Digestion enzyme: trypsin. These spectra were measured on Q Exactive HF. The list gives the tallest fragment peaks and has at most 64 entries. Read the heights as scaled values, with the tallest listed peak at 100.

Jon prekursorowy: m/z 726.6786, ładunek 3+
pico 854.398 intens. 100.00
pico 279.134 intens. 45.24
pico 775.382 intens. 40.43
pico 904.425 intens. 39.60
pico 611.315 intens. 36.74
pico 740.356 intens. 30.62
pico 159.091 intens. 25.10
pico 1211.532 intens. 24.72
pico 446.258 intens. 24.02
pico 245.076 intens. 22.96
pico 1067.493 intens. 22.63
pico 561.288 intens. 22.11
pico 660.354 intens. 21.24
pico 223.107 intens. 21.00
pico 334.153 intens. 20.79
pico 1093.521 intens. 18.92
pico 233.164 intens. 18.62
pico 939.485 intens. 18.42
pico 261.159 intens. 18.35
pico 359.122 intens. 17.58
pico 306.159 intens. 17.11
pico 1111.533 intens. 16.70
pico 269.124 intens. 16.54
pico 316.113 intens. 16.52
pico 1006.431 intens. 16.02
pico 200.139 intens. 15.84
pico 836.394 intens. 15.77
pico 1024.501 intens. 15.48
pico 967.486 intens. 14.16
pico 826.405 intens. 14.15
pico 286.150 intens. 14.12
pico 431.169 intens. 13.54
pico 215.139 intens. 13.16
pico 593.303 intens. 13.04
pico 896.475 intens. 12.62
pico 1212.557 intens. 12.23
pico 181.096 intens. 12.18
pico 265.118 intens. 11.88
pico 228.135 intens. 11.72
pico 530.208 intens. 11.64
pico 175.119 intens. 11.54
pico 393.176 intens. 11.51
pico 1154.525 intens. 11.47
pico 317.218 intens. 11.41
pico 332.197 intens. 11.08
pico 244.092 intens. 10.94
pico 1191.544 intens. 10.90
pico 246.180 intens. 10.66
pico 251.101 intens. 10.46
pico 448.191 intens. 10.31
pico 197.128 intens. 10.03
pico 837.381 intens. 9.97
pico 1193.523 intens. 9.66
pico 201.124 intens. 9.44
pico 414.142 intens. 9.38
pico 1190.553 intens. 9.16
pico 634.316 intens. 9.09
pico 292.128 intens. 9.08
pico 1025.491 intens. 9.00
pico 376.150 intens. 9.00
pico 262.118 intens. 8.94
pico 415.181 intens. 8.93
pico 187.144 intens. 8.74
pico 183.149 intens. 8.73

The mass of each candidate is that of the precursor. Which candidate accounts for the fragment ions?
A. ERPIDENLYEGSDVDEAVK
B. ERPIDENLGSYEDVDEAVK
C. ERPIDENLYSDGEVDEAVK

Option B: ERPIDENLGSYEDVDEAVK.

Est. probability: 99%
Peak annotations: internal NL-CO at 200.139, internal SY-CO at 223.107, internal NL at 228.135, internal EN at 244.092, internal DE at 245.076, y2 at 246.180, internal SY at 251.101, b2-NH3 at 269.124, b2 at 286.150, b5^2 at 306.159, internal DEA at 316.113, y3 at 317.218, internal DEN at 359.122, internal VDEA at 415.181, y4 at 446.258, y5 at 561.288, b5-H2O at 593.303, b5 at 611.315, y6 at 660.354, b6 at 740.356, y7 at 775.382, a7 at 826.405, b7-H2O at 836.394, b7-NH3 at 837.381, b7 at 854.398, y8 at 904.425, a8 at 939.485, b8 at 967.486, b9 at 1024.501, y9 at 1067.493, b10-H2O at 1093.521, b10 at 1111.533, y10 at 1154.525, y11-H2O at 1193.523, y11 at 1211.532